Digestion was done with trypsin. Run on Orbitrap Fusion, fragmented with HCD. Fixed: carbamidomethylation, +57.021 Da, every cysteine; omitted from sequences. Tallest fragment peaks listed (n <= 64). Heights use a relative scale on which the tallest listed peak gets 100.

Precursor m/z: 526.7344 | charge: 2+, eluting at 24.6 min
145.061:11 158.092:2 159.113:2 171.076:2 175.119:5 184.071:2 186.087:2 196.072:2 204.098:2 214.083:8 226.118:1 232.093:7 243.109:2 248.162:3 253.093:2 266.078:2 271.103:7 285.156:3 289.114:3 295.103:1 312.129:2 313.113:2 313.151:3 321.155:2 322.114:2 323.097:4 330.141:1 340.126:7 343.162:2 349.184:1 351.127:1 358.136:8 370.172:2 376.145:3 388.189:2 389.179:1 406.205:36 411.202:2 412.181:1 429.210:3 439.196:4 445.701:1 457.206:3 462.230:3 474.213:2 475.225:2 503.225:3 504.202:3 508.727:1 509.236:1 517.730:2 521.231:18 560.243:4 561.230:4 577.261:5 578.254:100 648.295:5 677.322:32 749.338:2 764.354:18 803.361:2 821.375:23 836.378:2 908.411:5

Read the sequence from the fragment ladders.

Precursor neutral mass is 1051.454 Da (m/z 526.7344, charge state 2+).

The y ladder begins at 19.018 (water plus a proton) and is read from the C-terminus:
y1 175.119: +156.101 = R
y3 349.184: +174.065 = maybe S + S
y4 406.205: +57.021 = G
y5 521.231: +115.026 = maybe D
y6 578.254: +57.023 = G
y7 677.322: +99.068 = V
y8 764.354: +87.032 = S
y9 821.375: +57.021 = G
y10 908.411: +87.036 = S
Difference between MH+ and the last y ion: 144.05 = tentatively G + S, order unknown

Reading the b ions from the N-terminus, with a proton (1.007) as the start:
b2 145.061: +144.054 = tentatively G + S, order unknown
b3 232.093: +87.032 = S
b4 289.114: +57.021 = G
b5 376.145: +87.031 = S

Reading, N- to C-terminus: (144.054 Da)SGSVG(115.026 Da)G(174.065 Da)R (unresolved stretches are given as masses).

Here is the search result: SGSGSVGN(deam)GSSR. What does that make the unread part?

144.054 = SG (calculated 144.053)
115.026 = N(deam) (calculated 115.027)
174.065 = SS (calculated 174.064)
Peptide mass: 1051.453 Da (calculated).

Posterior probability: 0.99
Peak labels: 145.06: b2 | 158.09: y1-NH3 | 175.12: y1 | 204.10: a3 | 214.08: b3-H2O | 232.09: b3 | 271.10: b4-H2O | 289.11: b4 | 349.18: y3 | 358.14: b5-H2O | 376.15: b5 | 389.18: y4-NH3 | 406.21: y4 | 445.70: y10-H2O 2+ | 457.21: b6-H2O | 474.21: y11-H2O 2+ | 503.23: y5-H2O | 504.20: y5-NH3 | 517.73: parent-H2O 2+ | 521.23: y5 | 560.24: y6-H2O | 561.23: y6-NH3 | 578.25: y6 | 677.32: y7 | 764.35: y8 | 803.36: y9-H2O | 821.38: y9 | 908.41: y10